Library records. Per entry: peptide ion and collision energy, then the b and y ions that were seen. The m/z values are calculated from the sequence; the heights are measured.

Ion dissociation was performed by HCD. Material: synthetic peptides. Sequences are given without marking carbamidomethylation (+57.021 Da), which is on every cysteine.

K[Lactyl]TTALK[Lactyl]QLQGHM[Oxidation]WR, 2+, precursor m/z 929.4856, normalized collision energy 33
<peaks>
1) 175.119=852 <y1>
2) 302.171=653 <b2>
3) 361.198=577 <y2>
4) 403.219=1000 <b3>
5) 474.256=493 <b4>
6) 508.234=252 <y3>
7) 587.340=214 <b5>
8) 636.319=184 <y9^2+>
9) 702.314=866 <y5>
10) 830.373=650 <y6>
11) 943.457=703 <y7>
12) 1071.515=802 <y8>
13) 1271.631=576 <y9>
14) 1384.715=222 <y10>
15) 1455.753=215 <y11>
</peaks>

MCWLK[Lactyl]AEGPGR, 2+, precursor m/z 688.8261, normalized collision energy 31
<peaks>
1) 175.119=299 <y1>
2) 232.140=41 <y2>
3) 329.193=102 <y3>
4) 386.215=590 <y4>
5) 393.709=47 <y7^2+>
6) 450.251=18 <y8^2+>
7) 515.257=252 <y5>
8) 586.294=687 <y6>
9) 786.410=1000 <y7>
10) 899.495=670 <y8>
11) 1085.574=676 <y9>
12) 1202.533=10 <b10>
</peaks>

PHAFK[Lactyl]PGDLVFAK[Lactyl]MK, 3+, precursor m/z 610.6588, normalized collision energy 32
<peaks>
1) 147.113=161 <y1>
2) 235.119=266 <b2>
3) 275.157=8 <y4^2+>
4) 278.153=114 <y2>
5) 306.156=72 <b3>
6) 327.174=48 <b5^2+>
7) 348.691=84 <y5^2+>
8) 375.700=40 <b6^2+>
9) 398.225=63 <y6^2+>
10) 404.211=29 <b7^2+>
11) 453.224=137 <b4>
12) 461.725=213 <b8^2+>
13) 478.269=201 <y3>
14) 512.281=16 <y8^2+>
15) 518.267=73 <b9^2+>
16) 549.307=288 <y4>
17) 567.801=22 <b10^2+>
18) 589.318=50 <y10^2+>
19) 641.335=4 <b11^2+>
20) 653.341=543 <b5>
21) 689.376=15 <y11^2+>
22) 696.375=1000 <y5>
23) 750.393=10 <b6>
24) 776.912=18 <b13^2+>
25) 795.443=287 <y6>
26) 807.415=17 <b7>
27) 842.432=12 <b14^2+>
28) 908.527=96 <y7>
29) 922.442=384 <b8>
30) 1023.554=32 <y8>
31) 1035.526=159 <b9>
32) 1080.576=54 <y9>
33) 1134.594=10 <b10>
34) 1177.629=33 <y10>
35) 1352.700=9 <b12>
</peaks>

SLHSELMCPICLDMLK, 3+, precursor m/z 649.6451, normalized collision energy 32
<peaks>
1) 147.113=500 <y1>
2) 260.197=223 <y2>
3) 334.174=11 <b6^2+>
4) 338.182=168 <b3>
5) 391.237=65 <y3>
6) 399.694=136 <b7^2+>
7) 425.214=125 <b4>
8) 495.262=274 <y8^2+>
9) 506.264=144 <y4>
10) 528.236=4 <b9^2+>
11) 554.257=213 <b5>
12) 575.277=79 <y9^2+>
13) 619.348=161 <y5>
14) 664.793=14 <b11^2+>
15) 667.341=844 <b6>
16) 697.339=20 <y11^2+>
17) 721.335=16 <b12^2+>
18) 779.379=1000 <y6>
19) 798.381=365 <b7>
20) 805.376=11 <y13^2+>
21) 873.906=9 <y14^2+>
22) 892.463=102 <y7>
23) 900.911=20 <b15^2+>
24) 958.412=302 <b8>
25) 989.516=796 <y8>
26) 1149.547=64 <y9>
27) 1168.549=15 <b10>
</peaks>

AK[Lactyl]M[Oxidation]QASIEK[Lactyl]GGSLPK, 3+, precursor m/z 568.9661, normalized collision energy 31
<peaks>
1) 147.113=359 <y1>
2) 244.166=949 <y2>
3) 272.160=717 <b2>
4) 274.131=110 <b4^2+>
5) 309.649=57 <b5^2+>
6) 353.165=71 <b6^2+>
7) 357.250=77 <y3>
8) 379.724=147 <y7^2+>
9) 419.196=103 <b3>
10) 444.245=207 <y8^2+>
11) 501.303=202 <y5>
12) 547.254=473 <b4>
13) 558.325=1000 <y6>
14) 574.287=121 <b9^2+>
15) 618.292=271 <b5>
16) 631.308=63 <b11^2+>
17) 705.324=153 <b6>
18) 717.369=32 <y13^2+>
19) 731.366=14 <b13^2+>
20) 758.441=349 <y7>
21) 818.408=54 <b7>
22) 887.483=454 <y8>
23) 947.450=77 <b8>
24) 1000.567=125 <y9>
25) 1087.599=75 <y10>
</peaks>

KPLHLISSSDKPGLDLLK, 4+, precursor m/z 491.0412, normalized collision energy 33
<peaks>
1) 147.113=550 <y1>
2) 187.144=88 <y3^2+>
3) 238.653=89 <b4^2+>
4) 260.197=235 <y2>
5) 295.192=147 <y8^3+>
6) 295.195=147 <b5^2+>
7) 339.239=66 <b3>
8) 373.281=204 <y3>
9) 378.237=309 <y7^2+>
10) 442.284=120 <y8^2+>
11) 476.298=523 <b4>
12) 543.314=57 <y10^2+>
13) 586.830=131 <y11^2+>
14) 589.382=303 <b5>
15) 611.688=75 <y17^3+>
16) 630.346=394 <y12^2+>
17) 658.413=169 <y6>
18) 686.888=116 <y13^2+>
19) 755.466=1000 <y7>
20) 1078.589=84 <b10>
21) 1085.620=97 <y10>
</peaks>

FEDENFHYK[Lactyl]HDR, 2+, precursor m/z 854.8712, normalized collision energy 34
<peaks>
1) 175.119=662 <y1>
2) 277.118=247 <b2>
3) 290.146=222 <y2>
4) 392.145=255 <b3>
5) 427.205=409 <y3>
6) 464.225=174 <y6^2+>
7) 521.188=70 <b4>
8) 537.759=78 <y7^2+>
9) 594.781=98 <y8^2+>
10) 627.321=582 <y4>
11) 635.231=95 <b5>
12) 659.302=121 <y9^2+>
13) 710.302=29 <b10^2+>
14) 716.816=133 <y10^2+>
15) 781.337=69 <y11^2+>
16) 782.299=76 <b6>
17) 790.384=1000 <y5>
18) 919.358=147 <b7>
19) 927.443=838 <y6>
20) 1074.512=330 <y7>
21) 1082.421=105 <b8>
22) 1188.554=258 <y8>
23) 1282.537=52 <b9>
24) 1317.597=105 <y9>
25) 1419.596=26 <b10>
26) 1432.624=185 <y10>
27) 1534.623=52 <b11>
28) 1561.667=29 <y11>
</peaks>

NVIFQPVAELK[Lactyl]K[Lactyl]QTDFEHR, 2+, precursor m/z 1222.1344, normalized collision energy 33
<peaks>
1) 175.119=244 <y1>
2) 214.119=1000 <b2>
3) 312.178=273 <y2>
4) 327.203=697 <b3>
5) 441.220=76 <y3>
6) 474.271=111 <b4>
7) 588.289=377 <y4>
8) 703.316=67 <y5>
9) 756.427=28 <b12^2+>
10) 804.363=73 <y6>
11) 921.473=35 <y14^2+>
12) 932.422=109 <y7>
13) 1132.538=172 <y8>
14) 1332.654=122 <y9>
15) 1445.738=79 <y10>
16) 1574.781=71 <y11>
17) 1645.818=45 <y12>
18) 1841.939=199 <y14>
</peaks>

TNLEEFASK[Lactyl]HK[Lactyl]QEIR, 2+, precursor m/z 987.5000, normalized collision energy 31
<peaks>
1) 175.119=902 <y1>
2) 216.098=1000 <b2>
3) 288.203=497 <y2>
4) 329.182=331 <b3>
5) 417.246=146 <y3>
6) 458.225=229 <b4>
7) 545.304=303 <y4>
8) 587.267=73 <b5>
9) 694.370=47 <y10^2+>
10) 715.352=78 <b11^2+>
11) 734.336=37 <b6>
12) 745.420=221 <y5>
13) 823.413=248 <y12^2+>
14) 879.955=190 <y13^2+>
15) 882.479=576 <y6>
16) 1082.595=258 <y7>
17) 1169.627=585 <y8>
18) 1240.664=268 <y9>
19) 1557.754=28 <b12>
20) 1645.818=184 <y12>
</peaks>

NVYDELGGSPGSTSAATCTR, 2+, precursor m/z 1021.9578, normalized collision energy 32
<peaks>
1) 175.119=158 <y1>
2) 214.119=514 <b2>
3) 276.167=91 <y2>
4) 377.182=162 <b3>
5) 436.197=207 <y3>
6) 492.209=172 <b4>
7) 537.245=131 <y4>
8) 554.756=85 <y11^2+>
9) 608.282=193 <y5>
10) 621.251=287 <b5>
11) 679.319=203 <y6>
12) 711.836=60 <y15^2+>
13) 734.336=153 <b6>
14) 766.351=162 <y7>
15) 791.357=59 <b7>
16) 848.378=39 <b8>
17) 935.411=84 <b9>
18) 954.431=18 <y9>
19) 1011.452=118 <y10>
20) 1089.485=28 <b11>
21) 1108.505=1000 <y11>
22) 1195.537=116 <y12>
23) 1252.559=105 <y13>
24) 1277.564=19 <b13>
25) 1309.580=345 <y14>
26) 1422.664=90 <y15>
27) 1551.707=23 <y16>
28) 1666.734=8 <y17>
</peaks>

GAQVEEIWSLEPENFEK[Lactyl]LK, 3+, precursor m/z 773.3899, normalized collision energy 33
<peaks>
1) 129.066=102 <b2>
2) 147.113=152 <y1>
3) 257.124=107 <b3>
4) 260.197=88 <y2>
5) 295.181=33 <y4^2+>
6) 356.193=66 <b4>
7) 460.313=77 <y3>
8) 485.235=60 <b5>
9) 538.785=315 <y8^2+>
10) 589.356=97 <y4>
11) 614.278=98 <b6>
12) 727.362=90 <b7>
13) 850.467=227 <y6>
14) 979.509=167 <y7>
15) 1000.473=59 <b9>
16) 1076.562=1000 <y8>
17) 1205.605=150 <y9>
18) 1318.689=64 <y10>
</peaks>

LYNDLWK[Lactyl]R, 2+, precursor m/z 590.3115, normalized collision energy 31
<peaks>
1) 175.119=367 <y1>
2) 277.155=275 <b2>
3) 375.235=95 <y2>
4) 391.198=63 <b3>
5) 395.216=22 <y5^2+>
6) 503.256=8 <b7^2+>
7) 506.225=107 <b4>
8) 561.314=412 <y3>
9) 674.398=523 <y4>
10) 789.425=403 <y5>
11) 903.468=1000 <y6>
12) 1005.504=7 <b7>
13) 1066.532=505 <y7>
</peaks>

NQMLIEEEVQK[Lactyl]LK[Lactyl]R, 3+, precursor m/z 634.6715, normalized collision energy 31
<peaks>
1) 175.119=440 <y1>
2) 243.109=436 <b2>
3) 344.721=155 <y4^2+>
4) 374.149=668 <b3>
5) 487.233=546 <b4>
6) 488.319=925 <y3>
7) 600.317=50 <b5>
8) 688.435=1000 <y4>
9) 816.494=887 <y5>
10) 858.403=270 <b7>
11) 915.562=439 <y6>
12) 1044.605=67 <y7>
13) 1173.647=105 <y8>
14) 1302.690=60 <y9>
</peaks>

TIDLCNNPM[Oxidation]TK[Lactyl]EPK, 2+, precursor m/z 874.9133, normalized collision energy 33
<peaks>
1) 147.113=323 <y1>
2) 215.139=494 <b2>
3) 244.166=682 <y2>
4) 330.166=1000 <b3>
5) 373.208=118 <y3>
6) 674.372=225 <y5>
7) 918.460=771 <y7>
8) 1146.546=145 <y9>
</peaks>